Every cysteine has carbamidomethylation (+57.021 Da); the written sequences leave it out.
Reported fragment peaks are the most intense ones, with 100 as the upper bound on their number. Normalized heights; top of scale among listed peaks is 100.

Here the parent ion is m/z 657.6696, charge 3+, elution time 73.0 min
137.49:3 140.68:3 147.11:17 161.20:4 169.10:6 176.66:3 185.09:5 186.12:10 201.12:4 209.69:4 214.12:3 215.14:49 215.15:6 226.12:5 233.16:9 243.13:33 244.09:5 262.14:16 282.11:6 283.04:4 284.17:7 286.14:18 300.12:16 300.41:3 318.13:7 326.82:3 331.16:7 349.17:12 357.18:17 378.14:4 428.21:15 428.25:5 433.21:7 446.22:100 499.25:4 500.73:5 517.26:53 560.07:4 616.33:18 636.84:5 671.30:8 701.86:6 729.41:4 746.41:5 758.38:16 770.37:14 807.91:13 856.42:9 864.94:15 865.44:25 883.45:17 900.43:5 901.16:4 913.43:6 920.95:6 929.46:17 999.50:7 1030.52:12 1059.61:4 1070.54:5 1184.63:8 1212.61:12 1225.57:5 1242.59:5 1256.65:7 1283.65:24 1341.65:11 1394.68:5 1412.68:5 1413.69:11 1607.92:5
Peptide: IENVNERWNSLVAPSDK 0.99
Cleavages seen: 13 of 16
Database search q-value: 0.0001
Order not fixed by the main ion series: N5-E6, W8-S10
Fragment ions: 446.22 = y4; 517.26 = y5; 215.14 = a2; 243.13 = b2; 865.44 = y15++ iso1; 616.33 = y6; 147.11 = y1; 357.18 = b3; 929.46 = y16++; 300.12 = internal PSD; 262.14 = y2; 758.38 = y13++; 864.94 = y15++; 428.21 = b7++; 807.91 = y14++; 349.17 = y3; 186.12 = internal NV-CO; 856.42 = y15-NH3++; 331.16 = y3-H2O; 282.11 = internal PSD-H2O; 920.95 = y16-NH3++; 169.10 = internal AP; 244.09 = internal EN; 1225.57 = b10-NH3; 1242.59 = b10; 636.84 = y11++; 185.09 = internal PS; 729.41 = y7; 201.12 = internal SL; 499.25 = y5-H2O; 214.12 = internal NV

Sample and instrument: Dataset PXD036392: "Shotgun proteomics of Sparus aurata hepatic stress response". The analysed material came from Sparus aurata. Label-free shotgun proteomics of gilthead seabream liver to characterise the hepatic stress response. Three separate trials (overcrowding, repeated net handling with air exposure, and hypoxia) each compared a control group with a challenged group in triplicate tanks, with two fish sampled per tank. Enzyme used for proteolysis: trypsin. For these measurements the instrument was Q Exactive.